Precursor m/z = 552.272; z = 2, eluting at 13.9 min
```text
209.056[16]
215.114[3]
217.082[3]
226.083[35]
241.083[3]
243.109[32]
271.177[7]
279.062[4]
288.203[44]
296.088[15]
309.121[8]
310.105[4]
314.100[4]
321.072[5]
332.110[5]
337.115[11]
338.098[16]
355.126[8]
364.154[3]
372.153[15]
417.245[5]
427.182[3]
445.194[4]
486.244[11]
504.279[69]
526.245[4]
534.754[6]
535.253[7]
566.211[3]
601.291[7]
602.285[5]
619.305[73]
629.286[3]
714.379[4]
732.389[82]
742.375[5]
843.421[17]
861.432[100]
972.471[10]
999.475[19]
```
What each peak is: {"215.114": "a2", "217.082": "internal SE", "226.083": "b2-NH3", "243.109": "b2", "271.177": "y2-NH3", "288.203": "y2", "314.100": "internal DSE-H2O", "332.110": "internal DSE", "355.126": "b3-NH3", "372.153": "b3", "417.245": "y3", "445.194": "internal ELDS", "486.244": "y8-H2O++", "504.279": "y4", "601.291": "y5-H2O", "602.285": "y5-NH3", "619.305": "y5", "714.379": "y6-H2O", "732.389": "y6", "843.421": "y7-H2O", "861.432": "y7", "972.471": "y8-NH3"}
Likeliest peptide: NQELDSEIR
Probability: 0.99
Modifications: none | Formula: C44H74N14O19 | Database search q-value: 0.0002 | Protein: Apolipophorin isoform X1 (LOC113521068, A0A6J1X726) | Measured neutral mass: 1102.529 Da | Stretches of unproven order: N1-Q2, I8-R9

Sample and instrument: Biological source: Galleria mellonella. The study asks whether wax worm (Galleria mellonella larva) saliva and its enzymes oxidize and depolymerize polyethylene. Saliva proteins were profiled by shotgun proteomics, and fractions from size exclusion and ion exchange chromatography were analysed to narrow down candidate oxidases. The digest was prepared with trypsin. The spectra were recorded on Q Exactive HF.